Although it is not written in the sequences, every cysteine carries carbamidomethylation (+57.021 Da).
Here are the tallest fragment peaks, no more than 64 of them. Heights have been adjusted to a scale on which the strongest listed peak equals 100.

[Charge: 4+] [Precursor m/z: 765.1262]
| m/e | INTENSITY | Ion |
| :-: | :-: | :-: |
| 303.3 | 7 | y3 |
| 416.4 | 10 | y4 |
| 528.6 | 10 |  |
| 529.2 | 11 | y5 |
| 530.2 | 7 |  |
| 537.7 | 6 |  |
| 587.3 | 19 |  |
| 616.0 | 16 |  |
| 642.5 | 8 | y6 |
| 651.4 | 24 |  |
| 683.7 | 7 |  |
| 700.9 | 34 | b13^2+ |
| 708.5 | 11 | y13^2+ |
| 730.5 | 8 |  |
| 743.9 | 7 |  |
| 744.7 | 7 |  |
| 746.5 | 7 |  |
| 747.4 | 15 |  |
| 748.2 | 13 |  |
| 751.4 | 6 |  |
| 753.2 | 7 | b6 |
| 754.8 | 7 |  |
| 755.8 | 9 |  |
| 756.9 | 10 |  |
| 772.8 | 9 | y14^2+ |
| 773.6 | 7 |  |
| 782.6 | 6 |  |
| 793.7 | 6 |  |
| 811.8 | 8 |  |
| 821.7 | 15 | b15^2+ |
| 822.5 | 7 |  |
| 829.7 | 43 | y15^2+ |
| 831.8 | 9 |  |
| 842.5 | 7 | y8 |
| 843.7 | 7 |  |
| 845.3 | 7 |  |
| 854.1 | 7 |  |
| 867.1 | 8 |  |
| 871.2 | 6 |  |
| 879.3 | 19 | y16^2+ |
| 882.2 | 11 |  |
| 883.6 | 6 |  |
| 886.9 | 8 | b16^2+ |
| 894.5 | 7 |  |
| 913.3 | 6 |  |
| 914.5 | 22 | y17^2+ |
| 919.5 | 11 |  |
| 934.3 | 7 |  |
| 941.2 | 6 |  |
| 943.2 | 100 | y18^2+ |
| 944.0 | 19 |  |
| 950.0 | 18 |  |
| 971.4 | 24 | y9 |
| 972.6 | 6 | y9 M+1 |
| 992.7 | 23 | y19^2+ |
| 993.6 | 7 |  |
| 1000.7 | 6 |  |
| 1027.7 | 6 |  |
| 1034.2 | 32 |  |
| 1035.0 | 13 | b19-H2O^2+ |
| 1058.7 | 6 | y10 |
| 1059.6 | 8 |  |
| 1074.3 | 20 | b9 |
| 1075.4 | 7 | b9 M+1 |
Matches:
- AYNM[Oxidation]QEYSAVGAVIEEDLSEAELIIGVK: 99%
Molecular formula: C134H213N31O48S
Calculated mass: 3056.4900 Da
Share of listed intensity explained: 50%
Bonds covered: 16 of 27
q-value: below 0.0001
Precursor neutral mass: 3056.476 Da
Order taken from the database: A1-E6, Y7-A9, D17-L18, A21-E22, G26-K28

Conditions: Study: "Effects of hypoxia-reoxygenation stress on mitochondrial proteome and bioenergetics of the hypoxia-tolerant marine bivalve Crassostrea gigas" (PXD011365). The sample is from Magallana gigas. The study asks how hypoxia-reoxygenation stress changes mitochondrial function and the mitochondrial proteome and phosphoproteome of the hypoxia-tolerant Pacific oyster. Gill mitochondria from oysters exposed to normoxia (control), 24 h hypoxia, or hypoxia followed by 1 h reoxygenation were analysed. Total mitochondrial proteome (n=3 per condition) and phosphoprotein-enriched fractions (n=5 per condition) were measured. Sample details: material: gill mitochondria; extract: phosphoprotein-enriched mitochondrial proteins. Peptides were produced with trypsin as the protease. Fragment m/z values are accurate only to about 0.5.